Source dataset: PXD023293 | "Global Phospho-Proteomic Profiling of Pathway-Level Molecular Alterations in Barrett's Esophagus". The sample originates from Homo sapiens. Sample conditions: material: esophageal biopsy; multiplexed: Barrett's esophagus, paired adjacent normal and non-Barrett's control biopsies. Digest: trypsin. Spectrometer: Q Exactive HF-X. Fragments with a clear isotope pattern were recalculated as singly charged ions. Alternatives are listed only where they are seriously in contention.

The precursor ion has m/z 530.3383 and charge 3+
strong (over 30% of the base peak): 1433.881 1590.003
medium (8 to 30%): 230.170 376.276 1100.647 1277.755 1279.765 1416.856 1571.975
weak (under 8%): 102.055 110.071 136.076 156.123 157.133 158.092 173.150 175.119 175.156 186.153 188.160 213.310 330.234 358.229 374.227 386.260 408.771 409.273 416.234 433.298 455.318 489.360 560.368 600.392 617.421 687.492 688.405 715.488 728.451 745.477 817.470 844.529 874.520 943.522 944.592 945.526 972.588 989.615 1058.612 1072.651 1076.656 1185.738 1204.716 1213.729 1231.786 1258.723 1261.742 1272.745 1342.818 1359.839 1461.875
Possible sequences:
1. [TMT6plex]-QK[TMT6plex]EQQLK[TMT6plex]	99%
Modified residues: a TMT 6/10/11-plex tag on the N-terminus, a TMT 6/10/11-plex tag on K2 and a TMT 6/10/11-plex tag on K7
Bonds covered: 6 of 6
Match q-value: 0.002
Protein: Nuclear mitotic apparatus protein 1 (NUMA1, Q14980)
Protein positions: 562-568
Neutral mass: 1587.993 Da
Peak labels: 102.055 -> imm. E, 230.170 -> intact tag, 330.234 -> a1, 358.229 -> b1, 376.276 -> y1, 489.360 -> y2, 600.392 -> y3-NH3, 617.421 -> y3, 687.492 -> a2, 715.488 -> b2, 728.451 -> y4-NH3, 745.477 -> y4, 844.529 -> b3, 874.520 -> y5, 944.592 -> a4, 972.588 -> b4, 1072.651 -> a5, 1100.647 -> b5, 1185.738 -> a6, 1213.729 -> b6, 1231.786 -> y6